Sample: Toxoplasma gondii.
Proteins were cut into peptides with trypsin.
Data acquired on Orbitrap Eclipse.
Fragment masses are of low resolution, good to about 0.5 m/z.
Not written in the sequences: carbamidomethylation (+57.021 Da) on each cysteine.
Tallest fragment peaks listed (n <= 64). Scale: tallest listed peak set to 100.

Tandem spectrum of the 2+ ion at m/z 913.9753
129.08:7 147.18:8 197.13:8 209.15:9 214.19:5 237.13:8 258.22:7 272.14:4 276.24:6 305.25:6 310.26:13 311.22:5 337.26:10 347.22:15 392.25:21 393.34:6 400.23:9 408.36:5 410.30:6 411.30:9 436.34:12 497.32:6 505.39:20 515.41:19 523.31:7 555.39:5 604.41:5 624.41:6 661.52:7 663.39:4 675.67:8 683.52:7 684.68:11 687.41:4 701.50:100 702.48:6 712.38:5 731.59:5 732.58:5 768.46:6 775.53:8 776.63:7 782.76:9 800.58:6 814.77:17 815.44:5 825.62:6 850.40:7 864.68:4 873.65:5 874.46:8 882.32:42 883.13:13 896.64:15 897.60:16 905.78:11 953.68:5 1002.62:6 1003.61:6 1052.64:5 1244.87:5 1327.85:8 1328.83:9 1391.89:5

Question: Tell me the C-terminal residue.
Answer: K, lysine.

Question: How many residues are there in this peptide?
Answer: A total of 17 residues.

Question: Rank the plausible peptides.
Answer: KAHVM[Oxidation]EIQVNGGSIAEK
Confidence in the match: 99%

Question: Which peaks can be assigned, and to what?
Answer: y1 +K = 147.18 | y2 +E = 276.24 | y3 +A = 347.22 | y6 +GSI = 604.41 | y7 +G = 661.52 | y8 +N = 775.53 | y9 +V = 874.46 | y10 +Q = 1002.62 | y13 +M[Oxidation]EI = 1391.89 | y15++ +HV = 814.77 | b3 +KAH = 337.26 | b4 +V = 436.34 | b6 +M[Oxidation]E = 712.38 | b7 +I = 825.62 | b8 +Q = 953.68 | b9 +V = 1052.64 | b13++ = 684.68 | y1-H2O = 129.08 | y2-H2O = 258.22 | y13-H2O++ = 687.41 | a4 = 408.36 | a5 = 555.39 | p-NH3++ = 905.78

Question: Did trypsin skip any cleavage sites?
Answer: It contains 1, located after K1.